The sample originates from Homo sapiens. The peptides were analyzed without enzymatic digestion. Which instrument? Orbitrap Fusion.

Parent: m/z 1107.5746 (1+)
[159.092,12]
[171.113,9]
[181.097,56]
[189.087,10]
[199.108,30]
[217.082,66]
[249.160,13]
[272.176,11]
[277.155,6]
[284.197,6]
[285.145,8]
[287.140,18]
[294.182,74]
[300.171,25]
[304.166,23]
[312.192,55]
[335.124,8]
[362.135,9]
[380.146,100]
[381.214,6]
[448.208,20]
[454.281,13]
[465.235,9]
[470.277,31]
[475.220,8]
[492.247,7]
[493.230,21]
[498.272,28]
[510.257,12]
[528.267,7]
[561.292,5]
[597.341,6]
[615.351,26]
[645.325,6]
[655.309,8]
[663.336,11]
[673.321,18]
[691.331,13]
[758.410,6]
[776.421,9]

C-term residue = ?
Valine, i.e. V.

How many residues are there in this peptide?
The peptide is 9 residues long.

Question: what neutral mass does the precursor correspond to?
1106.567 Da, the result of (m/z minus 1.00728) times 1.

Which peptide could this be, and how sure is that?
SEYLPTLWV (confidence 0.99)

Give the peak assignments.
Imm-W (159.092); a2 (189.087); b2 (217.082); internal LPT-H2O (294.182); y2 (304.166); internal LPT (312.192); b3 (380.146); a4 (465.235); b4-H2O (475.220); b4 (493.230); internal PTLW (498.272); y5-H2O (597.341); y5 (615.351); a6 (663.336); b6-H2O (673.321); b6 (691.331)

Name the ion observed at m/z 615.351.
The signal at m/z 615.351 is annotated y5: the last 5 residues (PTLWV), charge 1+.